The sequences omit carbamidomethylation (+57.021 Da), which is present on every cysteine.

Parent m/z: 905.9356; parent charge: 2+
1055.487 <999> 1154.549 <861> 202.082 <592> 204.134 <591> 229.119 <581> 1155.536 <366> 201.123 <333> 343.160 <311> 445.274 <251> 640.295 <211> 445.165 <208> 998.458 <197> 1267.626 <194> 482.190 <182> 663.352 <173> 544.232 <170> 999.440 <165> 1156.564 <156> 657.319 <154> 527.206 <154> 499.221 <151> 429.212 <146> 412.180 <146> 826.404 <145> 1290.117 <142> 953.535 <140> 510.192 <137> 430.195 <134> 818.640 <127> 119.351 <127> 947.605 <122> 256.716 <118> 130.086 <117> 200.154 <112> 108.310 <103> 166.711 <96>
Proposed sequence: VENSNIVGGDYSMQIGK
P(correct): 99%
Chemical formula: C76H123N21O28S
Theoretical neutral mass: 1809.8567 Da
Precursor error: -0.0 ppm
Bonds covered: 11 of 16
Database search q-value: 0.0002
Observed mass: 1809.857 Da
Order not fixed by the main ion series: V1-E2, G9-D10, S12-M13, Q14-I15, G16-K17
Peak labels: 204.134 (y2), 445.274 (y4), 663.352 (y6), 826.404 (y7), 998.458 (y9), 1055.487 (y10), 1154.549 (y11), 1267.626 (y12), 229.119 (b2), 343.160 (b3), 430.195 (b4), 544.232 (b5), 657.319 (b6), 130.086 (y1-NH3), 412.180 (b4-H2O), 527.206 (b5-NH3), 640.295 (b6-NH3), 201.123 (a2), 202.082 (NS internal), 445.165 (ENSN internal)

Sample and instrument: Digestion enzyme: trypsin. The instrument in this experiment was Q Exactive HF; ions were fragmented by HCD.